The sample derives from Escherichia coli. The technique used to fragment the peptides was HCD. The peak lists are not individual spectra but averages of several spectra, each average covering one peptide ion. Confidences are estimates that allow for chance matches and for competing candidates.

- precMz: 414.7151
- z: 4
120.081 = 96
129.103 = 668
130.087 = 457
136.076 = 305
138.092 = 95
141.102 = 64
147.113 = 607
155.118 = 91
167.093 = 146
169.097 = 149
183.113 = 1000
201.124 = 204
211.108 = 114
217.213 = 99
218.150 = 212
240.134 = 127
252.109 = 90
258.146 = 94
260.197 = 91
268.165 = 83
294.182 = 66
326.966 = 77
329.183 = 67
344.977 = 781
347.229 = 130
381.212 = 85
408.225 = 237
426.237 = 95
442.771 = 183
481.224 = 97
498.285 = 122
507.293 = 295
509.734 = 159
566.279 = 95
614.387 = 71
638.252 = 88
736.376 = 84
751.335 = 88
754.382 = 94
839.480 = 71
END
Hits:
#1 EKPAVLGH(+57.02)DEAAYAK (prob. 0.70)
#2 EKPAVLGHDE(+57.02)AAYAK (prob. 0.15)
#3 EKPAVLGHD(+57.02)EAAYAK (prob. 0.10)
The fragments leave the site open.
Identified fragments under the best match:
m/z 129.103: y1-H2O
m/z 147.113: y1
m/z 130.087: y1-NH3
m/z 136.076: imm(Y)
m/z 507.293: b5-H2O
m/z 408.225: b4-H2O
m/z 218.150: y2
m/z 201.124: y2-NH3
m/z 509.734: y9^2+
m/z 169.097: b3-H2O^2+
m/z 240.134: b2-H2O
m/z 481.224: y8^2+
m/z 566.279: y10^2+
m/z 426.237: b4
m/z 258.146: b2
m/z 252.109: GH(+57.02) internal
m/z 381.212: y3
m/z 268.165: PAV internal